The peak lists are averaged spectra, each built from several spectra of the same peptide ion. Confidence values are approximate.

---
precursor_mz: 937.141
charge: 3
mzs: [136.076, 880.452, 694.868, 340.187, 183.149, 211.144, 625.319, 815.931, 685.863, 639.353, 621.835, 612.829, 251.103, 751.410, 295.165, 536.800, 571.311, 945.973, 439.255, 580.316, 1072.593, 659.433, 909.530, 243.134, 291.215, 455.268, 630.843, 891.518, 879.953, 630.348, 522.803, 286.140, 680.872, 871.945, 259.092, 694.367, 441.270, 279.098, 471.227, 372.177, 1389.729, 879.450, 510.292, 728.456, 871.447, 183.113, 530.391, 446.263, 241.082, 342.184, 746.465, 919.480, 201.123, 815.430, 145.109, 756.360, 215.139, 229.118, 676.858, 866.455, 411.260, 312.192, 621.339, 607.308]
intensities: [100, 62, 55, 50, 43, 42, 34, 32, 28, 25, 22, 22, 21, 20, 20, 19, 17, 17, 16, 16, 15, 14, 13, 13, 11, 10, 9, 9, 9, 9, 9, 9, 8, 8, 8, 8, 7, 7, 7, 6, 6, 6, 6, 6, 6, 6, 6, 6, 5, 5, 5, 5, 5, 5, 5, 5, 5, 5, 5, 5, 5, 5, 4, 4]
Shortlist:
  [+144.1021]-K[+144.1021]IESYYSTQIEEMPLEVADYL - 0.99
Mods: an iTRAQ 4-plex tag on the N-terminus and an iTRAQ 4-plex tag on K1
Molecular formula: C122[13C]6H197N25[15N]2O41S
Monoisotopic mass: 2808.4023 Da
Matched intensity: 82%
Bond coverage: 12 of 20
Stretches of unproven order: K1-I2, S7-T8, P14-D19, Y20-L21
Labelled peaks:
* 136.076 = immonium Y
* 145.109 = tag ion
* 183.149 = int PL-CO
* 201.123 = int EV-CO
* 211.144 = int PL
* 215.139 = int IE-CO
* 229.118 = int EV
* 241.082 = int EE-H2O
* 243.134 = int IE
* 251.103 = int SY
* 259.092 = int EE
* 279.098 = int DY
* 286.140 = int VAD
* 295.165 = y2
* 340.187 = int PLE
* 342.184 = int MPL
* 372.177 = int IEE
* 439.255 = int PLEV
* 446.263 = b5-H2O^2
* 455.268 = b5^2
* 471.227 = int EMPL
* 510.292 = int PLEVA
* 530.391 = b2
* 536.800 = b6^2
* 571.311 = b7-H2O^2
* 621.835 = b8-H2O^2
* 625.319 = int PLEVAD
* 630.843 = b8^2
* 659.433 = b3
* 685.863 = b9-H2O^2
* 694.868 = b9^2
* 728.456 = b4-H2O
* 746.465 = b4
* 751.410 = b10^2
* 815.931 = b11^2
* 871.447 = b12-H2O^2
* 871.945 = b12-NH3^2
* 880.452 = b12^2
* 891.518 = b5-H2O
* 909.530 = b5
* 919.480 = y8
* 945.973 = b13^2
* 1072.593 = b6

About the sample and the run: Taxonomy: Plasmodium falciparum. These are HCD spectra.